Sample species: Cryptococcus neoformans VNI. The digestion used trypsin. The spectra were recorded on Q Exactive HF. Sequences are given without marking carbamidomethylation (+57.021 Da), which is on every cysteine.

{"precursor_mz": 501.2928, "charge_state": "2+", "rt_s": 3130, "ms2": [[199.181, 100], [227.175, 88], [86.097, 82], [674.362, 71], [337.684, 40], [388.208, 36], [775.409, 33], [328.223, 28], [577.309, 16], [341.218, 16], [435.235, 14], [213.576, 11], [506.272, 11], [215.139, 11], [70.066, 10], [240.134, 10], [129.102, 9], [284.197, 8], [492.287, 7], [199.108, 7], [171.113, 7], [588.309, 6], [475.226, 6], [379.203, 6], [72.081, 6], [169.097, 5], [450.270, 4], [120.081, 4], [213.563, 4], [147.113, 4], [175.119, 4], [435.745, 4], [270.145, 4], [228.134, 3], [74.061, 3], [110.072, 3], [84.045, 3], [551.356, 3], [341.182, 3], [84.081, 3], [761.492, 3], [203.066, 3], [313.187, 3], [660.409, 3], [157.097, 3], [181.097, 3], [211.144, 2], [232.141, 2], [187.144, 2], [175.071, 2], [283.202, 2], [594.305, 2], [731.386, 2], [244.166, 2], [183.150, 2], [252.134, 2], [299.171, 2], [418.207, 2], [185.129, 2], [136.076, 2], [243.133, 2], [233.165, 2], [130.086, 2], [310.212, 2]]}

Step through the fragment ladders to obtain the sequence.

The precursor ion at m/z 501.2928 carries charge 2+, so its neutral mass is 1000.571 Da.

Reading from the C-terminal end, the y series starts at water plus a proton (19.018):
y1 175.119: +156.101 = R
y3 435.235: +260.116 = a gap (could be L/I + M(+15.99), or P + Y, in either order)
y4 506.272: +71.037 = A
y5 577.309: +71.037 = A
y6 674.362: +97.053 = P
y7 775.409: +101.047 = T
From the last y ion to the whole peptide (MH+): 226.17 = a mass that would fit L/I + L/I

b ladder from the N-terminus, baseline proton = 1.007:
b2 227.175: +226.168 = a mass that would fit L/I + L/I
b3 328.223: +101.048 = T

What the steps support is (226.168 Da)TPAA(260.116 Da)R; they leave the rest open.

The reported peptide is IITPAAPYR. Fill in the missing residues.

226.168: II, 226.168 by calculation
260.116: PY, 260.116 by calculation
Calculated mass 1000.571 Da; observed 1000.571 Da.

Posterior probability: 0.99
Peak labels: a2 199.181 | b2 227.175 | L/I immonium 86.097 | y6 674.362 | y6 2+ 337.684 | y7 2+ 388.208 | y7 775.409 | b3 328.223 | y5 577.309 | y3 435.235 | y4 506.272 | internal IT 215.139 | P immonium 70.066 | internal PAA 240.134 | precursor-H2O 2+ 492.287 | internal TP 199.108 | internal TP-CO 171.113 | y7-H2O 2+ 379.203 | internal PA 169.097 | y1 175.119 | y8-H2O 2+ 435.745 | internal TPA 270.145 | T immonium 74.061 | internal TPAA 341.182 | internal TP-H2O 181.097 | internal IT-CO 187.144 | internal TPA-H2O 252.134 | y3-NH3 418.207 | Y immonium 136.076 | b3-H2O 310.212
Likely also present: VGAALLGADGR/2 at m/z 500.28, with b2 157.097 | b3 228.134 | y2 232.141 | b4 299.171 | y5 475.226 | y6 588.309